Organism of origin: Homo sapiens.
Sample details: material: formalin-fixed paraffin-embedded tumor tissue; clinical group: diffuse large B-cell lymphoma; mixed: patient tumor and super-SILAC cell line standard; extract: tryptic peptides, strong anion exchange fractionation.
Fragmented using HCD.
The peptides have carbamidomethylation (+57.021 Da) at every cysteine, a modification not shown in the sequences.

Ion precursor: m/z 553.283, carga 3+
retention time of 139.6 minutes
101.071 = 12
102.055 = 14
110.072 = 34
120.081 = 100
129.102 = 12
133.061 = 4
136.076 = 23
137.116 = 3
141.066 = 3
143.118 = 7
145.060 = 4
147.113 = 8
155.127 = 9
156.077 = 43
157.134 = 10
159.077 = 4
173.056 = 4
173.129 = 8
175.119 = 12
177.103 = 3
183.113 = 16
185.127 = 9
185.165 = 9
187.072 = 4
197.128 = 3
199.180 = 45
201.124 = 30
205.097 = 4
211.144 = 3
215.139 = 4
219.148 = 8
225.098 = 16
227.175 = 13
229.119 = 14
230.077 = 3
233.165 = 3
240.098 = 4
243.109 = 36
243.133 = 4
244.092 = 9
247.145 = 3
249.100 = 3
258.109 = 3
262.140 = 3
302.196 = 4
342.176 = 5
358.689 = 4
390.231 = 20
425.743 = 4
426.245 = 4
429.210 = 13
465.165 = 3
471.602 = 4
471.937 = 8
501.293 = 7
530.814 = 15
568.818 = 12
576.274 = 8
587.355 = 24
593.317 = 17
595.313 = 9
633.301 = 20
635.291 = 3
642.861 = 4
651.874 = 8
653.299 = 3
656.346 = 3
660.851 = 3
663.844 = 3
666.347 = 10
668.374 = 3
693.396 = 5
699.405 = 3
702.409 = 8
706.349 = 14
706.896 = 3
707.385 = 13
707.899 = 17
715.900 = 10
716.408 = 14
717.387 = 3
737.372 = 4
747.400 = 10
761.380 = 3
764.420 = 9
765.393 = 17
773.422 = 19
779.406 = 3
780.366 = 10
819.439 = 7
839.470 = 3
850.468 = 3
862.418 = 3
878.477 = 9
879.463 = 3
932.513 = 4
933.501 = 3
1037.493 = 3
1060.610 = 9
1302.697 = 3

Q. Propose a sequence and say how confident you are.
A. LLQEHSGIFGFSVSH - almost certain, 99%

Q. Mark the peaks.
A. y1 at 156.077, y2 at 243.109, y3 at 342.176, y4 at 429.210, y5 at 576.274, y6 at 633.301, y7 at 780.366, y10 at 1037.493, b2 at 227.175, b7 at 765.393, b8 at 878.477, y2-18 at 225.098, a2 at 199.180, imm. Q at 101.071, imm. E at 102.055, imm. H at 110.072, imm. F at 120.081

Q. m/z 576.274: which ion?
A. mz=576.274; ion=y5; description=the last 5 residues (FSVSH), charge 1+